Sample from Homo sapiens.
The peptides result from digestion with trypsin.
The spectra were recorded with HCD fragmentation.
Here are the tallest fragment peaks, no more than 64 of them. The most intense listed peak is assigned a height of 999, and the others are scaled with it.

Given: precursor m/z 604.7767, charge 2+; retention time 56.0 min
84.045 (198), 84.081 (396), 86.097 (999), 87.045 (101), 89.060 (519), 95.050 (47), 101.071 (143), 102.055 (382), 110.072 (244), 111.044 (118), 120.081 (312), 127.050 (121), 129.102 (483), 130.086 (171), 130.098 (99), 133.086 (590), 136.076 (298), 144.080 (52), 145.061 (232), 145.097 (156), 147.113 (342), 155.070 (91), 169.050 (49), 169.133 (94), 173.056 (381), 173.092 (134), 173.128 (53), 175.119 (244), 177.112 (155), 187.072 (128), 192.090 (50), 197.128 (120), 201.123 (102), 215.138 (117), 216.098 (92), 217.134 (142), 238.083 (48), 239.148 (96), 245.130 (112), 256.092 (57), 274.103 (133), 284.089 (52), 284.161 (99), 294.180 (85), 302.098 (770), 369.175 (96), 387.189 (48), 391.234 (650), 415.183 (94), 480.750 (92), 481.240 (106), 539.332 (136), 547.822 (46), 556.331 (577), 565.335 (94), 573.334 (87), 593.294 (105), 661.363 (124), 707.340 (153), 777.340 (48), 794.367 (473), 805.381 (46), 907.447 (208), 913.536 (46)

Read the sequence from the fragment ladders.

Converting the precursor at m/z 604.7767 (2+) to neutral mass gives 1207.539 Da.

y ladder, read from the C-terminal end, beginning with water plus a proton (19.018):
y1 147.113: +128.095 = K
y2 294.180: +147.067 = F
y3 391.234: +97.054 = P
y5 593.294: +202.060 = a gap that could be A + M, or D + S
y6 707.340: +114.046 = N
y7 794.367: +87.027 = S
y8 907.447: +113.080 = L/I
Going from the last y ion to the whole peptide (MH+): 301.10 = a gap that could be D + W

For the b series, read from the N-terminus and start from a proton (1.007):
b2 173.056: +172.049 = a gap that could be D + G
b3 302.098: +129.042 = E
b4 415.183: +113.085 = L/I

Sequence with mass gaps: <172.049>ELSN<202.060>PFK. L is written for L/I.

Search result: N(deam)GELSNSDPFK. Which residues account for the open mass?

N(deam)G accounts for the 172.049 gap (calc. 172.048).
SD accounts for the 202.060 gap (calc. 202.059).
Total: 1207.536 Da calculated, 1207.539 Da from the precursor.

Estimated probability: 0.99
Peak labels: 84.045 E-H2O immonium | 84.081 K-NH3 immonium | 86.097 L/I immonium | 102.055 E immonium | 120.081 F immonium | 129.102 y1-H2O | 130.086 y1-NH3 | 145.061 a2 | 147.113 y1 | 173.056 b2 | 173.128 internal LS-CO | 187.072 internal GE | 201.123 internal LS | 217.134 internal PF-CO | 245.130 internal PF | 274.103 a3 | 284.089 b3-H2O | 294.180 y2 | 302.098 b3 | 387.189 a4 | 391.234 y3 | 415.183 b4 | 593.294 y5 | 707.340 y6 | 777.340 y7-NH3 | 794.367 y7 | 907.447 y8